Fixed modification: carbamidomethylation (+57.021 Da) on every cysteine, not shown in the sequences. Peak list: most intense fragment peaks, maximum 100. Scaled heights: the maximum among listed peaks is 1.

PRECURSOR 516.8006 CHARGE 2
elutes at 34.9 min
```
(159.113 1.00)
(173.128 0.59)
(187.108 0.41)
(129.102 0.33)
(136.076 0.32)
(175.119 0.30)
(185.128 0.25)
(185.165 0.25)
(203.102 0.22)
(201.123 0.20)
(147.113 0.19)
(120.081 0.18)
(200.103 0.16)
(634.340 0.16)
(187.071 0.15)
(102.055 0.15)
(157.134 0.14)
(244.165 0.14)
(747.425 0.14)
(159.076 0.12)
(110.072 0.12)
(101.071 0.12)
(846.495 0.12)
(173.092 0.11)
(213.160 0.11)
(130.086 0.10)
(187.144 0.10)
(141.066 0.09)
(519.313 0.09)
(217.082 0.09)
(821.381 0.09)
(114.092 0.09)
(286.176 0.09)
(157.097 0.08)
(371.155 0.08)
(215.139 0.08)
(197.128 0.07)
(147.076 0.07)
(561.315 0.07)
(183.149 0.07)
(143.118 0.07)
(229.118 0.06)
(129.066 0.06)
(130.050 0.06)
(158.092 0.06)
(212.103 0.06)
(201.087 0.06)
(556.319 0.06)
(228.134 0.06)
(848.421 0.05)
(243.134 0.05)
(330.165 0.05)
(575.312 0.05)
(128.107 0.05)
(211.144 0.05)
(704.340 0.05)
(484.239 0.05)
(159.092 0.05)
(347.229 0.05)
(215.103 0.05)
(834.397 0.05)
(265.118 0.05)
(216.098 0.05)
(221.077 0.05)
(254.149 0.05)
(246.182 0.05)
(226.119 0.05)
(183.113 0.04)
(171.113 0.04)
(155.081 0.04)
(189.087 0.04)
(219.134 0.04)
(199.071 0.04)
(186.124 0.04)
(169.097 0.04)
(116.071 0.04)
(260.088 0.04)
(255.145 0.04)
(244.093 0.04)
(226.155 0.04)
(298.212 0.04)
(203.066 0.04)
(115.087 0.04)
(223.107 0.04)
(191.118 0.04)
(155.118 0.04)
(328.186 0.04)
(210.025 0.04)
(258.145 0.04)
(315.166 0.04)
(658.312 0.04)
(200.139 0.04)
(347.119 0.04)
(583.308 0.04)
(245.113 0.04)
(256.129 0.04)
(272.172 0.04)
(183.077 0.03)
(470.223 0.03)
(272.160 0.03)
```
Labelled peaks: 159.11 [a2], 187.11 [b2], 129.10 [y1-H2O], 147.11 [y1], 634.34 [y6], 747.43 [y7], 846.50 [y8], 130.09 [y1-NH3], 519.31 [y5], 286.18 [b3], 330.17 [int(LDT)], 347.23 [y3], 254.15 [int(ATV-H2O)], 246.18 [y2], 169.10 [b2-H2O], 328.19 [int(VLD)], 272.16 [int(ATV)]
Top hit: SVVLDTATVK
Confidence: 99%
Modifications: none
Formula: C45H81N11O16
Monoisotopic mass: 1031.5863 Da
Matched intensity: 29%
Backbone bonds with an ion: 7 of 9
Measured neutral mass: 1031.587 Da
Residues whose order the peaks leave open: S1-V2, T6-A7

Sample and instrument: The sample under study is from Synechococcus elongatus PCC 7942 = FACHB-805. Sample conditions: strain: PCC 7942; material: isolated thylakoid membranes; genotype: wild type; medium: BG11; treatment: growth light (40 µmol photons m-2 s-1); time: 14 days. Proteins were subjected to digestion with trypsin. Note that the instrument was Q Exactive.